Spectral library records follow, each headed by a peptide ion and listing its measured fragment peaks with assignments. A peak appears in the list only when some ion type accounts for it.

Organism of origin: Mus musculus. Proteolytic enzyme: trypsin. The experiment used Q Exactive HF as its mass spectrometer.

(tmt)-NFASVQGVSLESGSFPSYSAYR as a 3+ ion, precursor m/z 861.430
101.07 15 immonium Q
102.06 7 immonium E
120.08 40 immonium F
136.08 65 immonium Y
157.10 12 int(GV)
158.09 11 y1-17
167.08 10 int(PS-18)
173.13 32 int(SL-28)
175.12 36 y1
185.09 12 int(PS)
186.09 10 int(QG)
201.12 17 int(SL)
226.12 13 int(GVS-18)
228.13 7 int(VQ)
230.17 75 whole tag
243.13 7 int(LE)
244.13 9 int(GVS)
321.16 10 y2-17
338.18 6 y2
344.21 19 b1
435.19 6 int(PSYS)
463.29 9 a2
491.28 23 b2
496.25 10 y4
534.32 5 a3
562.32 49 b3
621.36 10 a4
631.34 50 b4-18
649.35 100 b4
659.31 6 y5
720.42 27 a5
730.41 21 b5-18
746.35 11 y6
748.42 61 b5
826.37 9 y7-17
843.40 73 y7
848.48 18 a6
876.48 40 b6
933.50 61 b7
990.47 15 y8
1004.58 9 a8
1032.57 13 b8
1077.50 11 y9
1101.59 16 b9-18
1119.60 9 b9
1120.61 9 b9 isotope
1121.61 11 b9 2nd isotope
1134.52 23 y10
1221.56 25 y11
1350.60 12 y12
1550.71 5 y14
How sure: secure, 99%

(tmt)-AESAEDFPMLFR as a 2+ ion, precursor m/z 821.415
102.06 8 immonium E
104.05 6 immonium M
112.09 8 immonium R-17
120.08 62 immonium F
158.09 15 y1-17
159.08 4 int(SA)
175.12 62 y1
201.09 5 int(AE)
201.11 10 int(PM-28)
217.08 4 int(ES)
217.13 5 int(FP-28)
229.10 27 int(PM)
230.17 100 whole tag
233.17 7 int(LF-28)
245.08 6 int(ED)
245.13 8 int(FP)
261.16 5 int(LF)
273.21 26 a1
301.21 25 b1
305.16 15 y2-17
316.11 2 int(AED)
322.19 10 y2
342.18 15 int(PML)
360.16 3 int(DFP)
376.17 6 int(FPM)
402.26 15 a2
418.25 6 y3-17
430.25 29 b2
435.27 4 y3
489.25 5 int(FPML)
489.29 6 a3
517.28 17 b3
560.33 7 a4
566.31 2 y4
588.32 18 b4
646.34 8 y5-17
663.36 14 y5
689.37 5 a5
717.36 15 b5
793.41 11 y6-17
810.43 71 y6
814.38 4 b6-18
832.39 99 b6
925.46 6 y7
951.46 6 a7
979.46 30 b7
1076.51 6 b8
1125.54 2 y9
1207.55 4 b9
1208.56 4 b9 isotope
1212.57 7 y10
1213.57 8 y10 isotope
How sure: secure, 99%

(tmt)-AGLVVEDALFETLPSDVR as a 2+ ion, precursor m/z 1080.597
102.06 2 immonium E
120.08 70 immonium F
158.09 3 y1-17
171.11 3 int(GL)
175.12 34 y1
183.15 4 int(LP-28)
185.09 4 int(PS)
197.13 3 int(TL-18)
211.14 3 int(LP)
215.14 3 int(TL)
230.17 100 whole tag
257.16 4 y2-17
273.21 13 a1
274.19 79 y2
300.12 6 int(PSD)
301.21 16 b1
358.23 36 b2
399.19 5 int(PSDV)
443.32 28 a3
471.31 43 b3
542.39 5 a4
556.27 4 y5-17
570.38 28 b4
573.30 9 y5
669.45 12 b5
787.43 3 y7
798.49 4 b6
913.52 20 b7
984.56 15 b8
1063.53 3 y9
1097.64 5 b9
1247.66 11 y11
1362.70 5 y12
1491.74 3 y13
How sure: secure, 99%

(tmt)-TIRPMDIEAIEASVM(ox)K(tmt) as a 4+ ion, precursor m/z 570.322
102.06 22 immonium E
159.11 19 int(SV-28)
169.10 2 int(SV-18)
173.09 3 int(EA-28)
183.08 11 int(EA-18)
187.11 3 int(SV)
201.09 3 int(EA)
215.14 2 int(IE-28)
230.16 11 y2-64^2
230.17 39 whole tag
243.13 5 int(IE)
262.16 5 y2^2
279.69 4 y3-64^2
311.69 4 y3^2
331.22 3 b1
340.72 2 b4-17^2
344.13 5 int(PMD)
376.28 56 y1
444.30 3 b2
459.31 92 y2-64
472.27 48 b6^2
523.31 44 y2
528.81 10 b7^2
558.38 16 y3-64
583.38 7 b3-17
584.32 3 b8-18^2
593.33 98 b8^2
600.40 3 b3
619.84 3 b9-18^2
622.38 5 y3
628.85 100 b9^2
645.41 12 y4-64
685.39 30 b10^2
709.41 4 y4
716.45 5 y5-64
749.91 38 b11^2
785.43 6 b12^2
819.94 6 b13-18^2
926.50 8 b6-17
943.52 11 b6
1056.61 2 b7
1158.66 2 y9-64
1185.65 14 b8
1228.69 8 a9
1256.69 21 b9
How sure: secure, 99%

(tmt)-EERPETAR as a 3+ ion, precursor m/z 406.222
102.06 16 immonium E
112.09 44 immonium R-17
157.11 4 y1-18
158.09 40 y1-17
175.12 100 y1
229.13 10 y2-17
230.17 73 whole tag
246.16 10 y2
278.15 4 y5-18^2
287.15 8 y5^2
322.68 12 b3^2
328.15 3 int(PET)
329.19 4 y3-18
331.22 15 a1
347.20 25 y3
359.21 31 b1
365.20 9 y6^2
420.72 3 y7-18^2
429.73 21 y7^2
435.73 16 b5^2
458.24 12 y4-18
460.26 11 a2
476.25 22 y4
488.26 20 b2
555.29 4 y5-18
556.28 8 y5-17
573.30 58 y5
627.33 18 b3-17
841.42 8 y7-17
How sure: secure, 99%

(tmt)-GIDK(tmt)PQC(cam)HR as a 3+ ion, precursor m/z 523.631
110.07 64 immonium H
112.09 11 immonium R-17
133.04 4 immonium C(cam)
157.11 7 y1-18
158.09 22 y1-17
175.12 93 y1
226.12 7 int(PQ)
230.17 100 whole tag
259.20 2 a1
270.10 3 int(C(cam)H-28)
287.19 17 b1
295.15 4 y2-17
298.10 8 int(C(cam)H)
312.18 12 y2
372.28 8 a2
386.15 7 int(PQC(cam))
400.28 17 b2
436.78 28 b4^2
455.18 4 y3-17
455.32 5 int(K(tmt)P)
472.21 8 y3
473.29 4 int(DK(tmt))
515.30 76 b3
527.79 35 y6^2
549.34 21 b6^2
583.38 2 int(K(tmt)PQ)
585.30 3 y7^2
600.27 2 y4
629.36 10 b7^2
680.30 12 y5-17
697.32 27 y5
697.88 8 b8^2
872.56 2 b4
How sure: secure, 99%